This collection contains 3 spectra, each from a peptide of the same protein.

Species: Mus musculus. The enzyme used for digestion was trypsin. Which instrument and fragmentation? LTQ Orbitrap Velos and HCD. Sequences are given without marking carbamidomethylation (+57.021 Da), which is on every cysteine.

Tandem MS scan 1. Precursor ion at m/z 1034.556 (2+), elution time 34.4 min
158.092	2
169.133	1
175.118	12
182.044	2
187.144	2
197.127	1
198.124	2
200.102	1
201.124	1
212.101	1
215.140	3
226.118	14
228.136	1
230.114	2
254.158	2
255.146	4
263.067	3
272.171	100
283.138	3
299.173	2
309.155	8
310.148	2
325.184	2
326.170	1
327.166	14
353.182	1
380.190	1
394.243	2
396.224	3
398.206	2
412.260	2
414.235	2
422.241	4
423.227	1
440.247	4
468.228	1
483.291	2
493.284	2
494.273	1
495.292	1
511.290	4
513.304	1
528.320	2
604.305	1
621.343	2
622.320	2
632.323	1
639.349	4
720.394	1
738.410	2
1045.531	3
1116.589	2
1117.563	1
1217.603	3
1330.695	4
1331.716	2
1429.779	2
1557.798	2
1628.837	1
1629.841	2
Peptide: PQTLAQVLTAGVQSSLSDPR - almost certain
Ions assigned:
158.092 → y1-NH3
175.118 → y1
187.144 → internal TL-CO
197.127 → internal TL-H2O
198.124 → a2
200.102 → internal AQ
201.124 → internal SL
212.101 → internal QT-H2O
215.140 → internal TL
226.118 → b2
228.136 → internal QV
230.114 → internal QT
254.158 → y2-H2O
255.146 → y2-NH3
272.171 → y2
299.173 → a3
309.155 → b3-H2O
327.166 → b3
414.235 → internal QTLA
422.241 → b4-H2O
423.227 → b4-NH3
440.247 → b4
483.291 → a5
493.284 → b5-H2O
511.290 → b5
621.343 → b6-H2O
622.320 → b6-NH3
639.349 → b6
720.394 → b7-H2O
738.410 → b7
1045.531 → y10
1217.603 → y12
1330.695 → y13
1429.779 → y14
1557.798 → y15
1628.837 → y16
1629.841 → y16 13C

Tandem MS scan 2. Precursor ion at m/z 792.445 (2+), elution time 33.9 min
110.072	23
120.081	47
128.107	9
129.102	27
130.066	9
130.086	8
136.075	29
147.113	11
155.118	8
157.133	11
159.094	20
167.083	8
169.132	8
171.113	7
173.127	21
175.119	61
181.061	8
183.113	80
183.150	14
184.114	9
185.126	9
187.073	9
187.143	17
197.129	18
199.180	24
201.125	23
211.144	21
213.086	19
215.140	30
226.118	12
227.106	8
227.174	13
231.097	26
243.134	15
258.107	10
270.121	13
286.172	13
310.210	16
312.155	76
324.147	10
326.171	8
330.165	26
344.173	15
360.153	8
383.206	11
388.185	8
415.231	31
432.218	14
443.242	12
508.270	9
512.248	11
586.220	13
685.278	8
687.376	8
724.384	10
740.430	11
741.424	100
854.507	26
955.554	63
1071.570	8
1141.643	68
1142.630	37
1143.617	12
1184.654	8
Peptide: VTEIWTLPLVAGQ[+0.9840]R - highly likely
Ions assigned:
159.094 → immonium W
171.113 → internal VA
173.127 → a2
175.119 → y1
183.113 → b2-H2O
183.150 → internal LP-CO
187.073 → internal GQ[+0.9840]
187.143 → internal TL-CO
197.129 → internal TL-H2O
201.125 → b2
211.144 → internal LP
213.086 → internal TE-H2O
215.140 → internal TL
231.097 → internal TE
243.134 → internal EI
258.107 → internal AGQ[+0.9840]
310.210 → internal PLV
312.155 → b3-H2O
330.165 → b3
432.218 → y4
741.424 → y7
854.507 → y8
955.554 → y9
1141.643 → y10

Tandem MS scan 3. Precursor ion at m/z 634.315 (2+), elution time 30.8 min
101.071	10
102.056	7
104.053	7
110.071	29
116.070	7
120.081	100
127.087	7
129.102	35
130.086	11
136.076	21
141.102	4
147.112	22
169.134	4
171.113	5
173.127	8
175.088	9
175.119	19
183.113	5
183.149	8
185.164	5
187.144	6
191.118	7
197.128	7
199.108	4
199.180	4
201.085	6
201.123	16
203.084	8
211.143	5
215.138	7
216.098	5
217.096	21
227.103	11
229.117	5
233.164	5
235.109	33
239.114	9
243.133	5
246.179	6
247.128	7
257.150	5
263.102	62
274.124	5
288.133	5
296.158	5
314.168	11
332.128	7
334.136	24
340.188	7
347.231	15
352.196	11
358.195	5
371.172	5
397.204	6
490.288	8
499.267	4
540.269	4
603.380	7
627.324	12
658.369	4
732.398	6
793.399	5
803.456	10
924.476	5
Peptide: FDAMAELE[+14.0157]TVK - highly likely
Ions assigned:
102.056 → immonium E
104.053 → immonium M
120.081 → immonium F
129.102 → y1-H2O
130.086 → y1-NH3
147.112 → y1
173.127 → internal TV-CO
175.088 → internal AM-CO
183.113 → internal TV-H2O
201.085 → internal AE
201.123 → internal TV
203.084 → internal AM
215.138 → internal EL-CO
235.109 → a2
243.133 → internal EL
246.179 → y2
257.150 → internal LE[+14.0157]
263.102 → b2
274.124 → internal AMA
332.128 → internal MAE
334.136 → b3
347.231 → y3
358.195 → y6-NH3 2+
490.288 → y4
603.380 → y5
803.456 → y7

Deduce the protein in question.
Retinol-binding protein 3 (Rbp3, P49194).

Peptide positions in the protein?
PQTLAQVLTAGVQSSLSDPR (67-86), FDAMAELETVK (746-756), VTEIWTLPLVAGQR (818-831).

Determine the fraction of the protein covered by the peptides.
The protein has 1234 residues and they cover 45 of them (4%).